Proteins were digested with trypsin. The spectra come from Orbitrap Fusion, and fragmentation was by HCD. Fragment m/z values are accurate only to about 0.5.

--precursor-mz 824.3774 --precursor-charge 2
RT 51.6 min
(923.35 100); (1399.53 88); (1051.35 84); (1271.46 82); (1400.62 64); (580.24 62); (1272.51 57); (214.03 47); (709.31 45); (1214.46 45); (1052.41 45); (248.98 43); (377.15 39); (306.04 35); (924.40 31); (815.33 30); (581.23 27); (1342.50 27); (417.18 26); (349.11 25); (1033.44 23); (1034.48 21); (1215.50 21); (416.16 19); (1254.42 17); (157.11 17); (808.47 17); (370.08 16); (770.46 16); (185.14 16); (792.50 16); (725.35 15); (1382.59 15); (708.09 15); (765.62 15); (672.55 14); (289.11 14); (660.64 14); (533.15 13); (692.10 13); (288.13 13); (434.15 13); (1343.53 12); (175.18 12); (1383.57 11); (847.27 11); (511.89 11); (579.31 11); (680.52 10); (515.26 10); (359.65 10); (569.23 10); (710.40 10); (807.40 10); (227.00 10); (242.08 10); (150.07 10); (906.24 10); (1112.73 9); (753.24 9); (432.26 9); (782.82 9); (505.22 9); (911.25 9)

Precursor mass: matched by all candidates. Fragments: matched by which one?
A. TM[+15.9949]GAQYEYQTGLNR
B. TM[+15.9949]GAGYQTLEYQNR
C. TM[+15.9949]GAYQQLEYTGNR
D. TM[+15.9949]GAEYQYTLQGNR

The peptide is TM[+15.9949]GAGYQTLEYQNR (B).

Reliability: near certain, 99%
Annotation: {"289.11": "y2", "417.18": "y3", "580.24": "y4", "709.31": "y5", "923.35": "y7", "1051.35": "y8", "1214.46": "y9", "1271.46": "y10", "1342.50": "y11", "1399.53": "y12", "248.98": "b2", "306.04": "b3", "377.15": "b4", "434.15": "b5", "1033.44": "y8-H2O", "708.09": "b7-NH3", "349.11": "a4", "569.23": "a6", "815.33": "p-H2O²⁺", "581.23": "y4 isotope", "710.40": "y5 isotope", "924.40": "y7 isotope", "1052.41": "y8 isotope", "1215.50": "y9 isotope", "1272.51": "y10 isotope", "1343.53": "y11 isotope", "1400.62": "y12 isotope"}